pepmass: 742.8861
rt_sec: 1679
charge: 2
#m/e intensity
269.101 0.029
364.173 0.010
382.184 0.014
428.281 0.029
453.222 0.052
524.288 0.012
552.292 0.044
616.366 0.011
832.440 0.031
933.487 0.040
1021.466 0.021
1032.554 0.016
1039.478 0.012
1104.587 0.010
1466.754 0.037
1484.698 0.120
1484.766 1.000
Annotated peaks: 428.281 [y4] | 616.366 [y6 +TS] | 832.440 [y8 +SE] | 933.487 [y9 +T] | 1032.554 [y10 +V] | 269.101 [b2 +HM] | 382.184 [b3 +L] | 453.222 [b4 +A] | 552.292 [b5 +V] | 364.173 [b3-H2O] | 1039.478 [b10-H2O] | 1484.766 [prec]
Match: HMLAVTSETSPLAK (50%); or HMIAVTSETSPLAK (50%)
Observed mass: 1483.758 Da

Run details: Proteolysis: trypsin.